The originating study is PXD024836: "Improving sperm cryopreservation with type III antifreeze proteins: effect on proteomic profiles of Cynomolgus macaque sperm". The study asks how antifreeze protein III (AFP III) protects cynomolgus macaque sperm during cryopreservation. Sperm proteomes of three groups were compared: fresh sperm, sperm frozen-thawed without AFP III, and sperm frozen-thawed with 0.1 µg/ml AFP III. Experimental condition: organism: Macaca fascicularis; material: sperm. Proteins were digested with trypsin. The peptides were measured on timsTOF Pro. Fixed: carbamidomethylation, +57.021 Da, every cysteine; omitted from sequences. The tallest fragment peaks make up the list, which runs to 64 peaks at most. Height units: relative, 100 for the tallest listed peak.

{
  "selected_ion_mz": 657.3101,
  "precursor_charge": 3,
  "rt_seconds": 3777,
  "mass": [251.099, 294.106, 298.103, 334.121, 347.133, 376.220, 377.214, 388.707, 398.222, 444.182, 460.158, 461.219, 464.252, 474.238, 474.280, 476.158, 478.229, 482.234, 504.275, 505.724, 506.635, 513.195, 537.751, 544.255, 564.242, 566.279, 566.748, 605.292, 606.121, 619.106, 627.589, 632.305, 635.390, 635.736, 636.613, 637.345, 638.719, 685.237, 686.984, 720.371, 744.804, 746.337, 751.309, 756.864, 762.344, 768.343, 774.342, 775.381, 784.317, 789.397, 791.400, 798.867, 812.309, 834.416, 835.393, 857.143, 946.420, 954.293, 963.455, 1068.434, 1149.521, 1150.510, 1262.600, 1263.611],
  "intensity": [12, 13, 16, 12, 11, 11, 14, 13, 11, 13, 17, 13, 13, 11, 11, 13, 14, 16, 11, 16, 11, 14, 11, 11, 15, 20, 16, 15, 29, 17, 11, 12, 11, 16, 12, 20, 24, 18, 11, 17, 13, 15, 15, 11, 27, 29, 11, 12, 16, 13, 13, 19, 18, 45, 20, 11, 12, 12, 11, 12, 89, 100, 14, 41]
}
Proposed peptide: VLYSNMLGEENT(-h2o)YLWR
Confidence: probable
Calculated mass: 1968.9404 Da
Mass error: -16.2 ppm
Share of listed intensity explained: 24%
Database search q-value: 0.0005
Stretches of unproven order: V1-Y3, S4-M6, G8-E9, L14-R16
Annotation:
y3+: 474.280
y4+: 637.345
y5+: 720.371
y6+: 834.416
y7+: 963.455
y7++: 482.234
y9+: 1149.521
y10+: 1262.600
b3+: 376.220
y7-NH3+: 946.420
y8-H2O++: 537.751
y9-NH3++: 566.748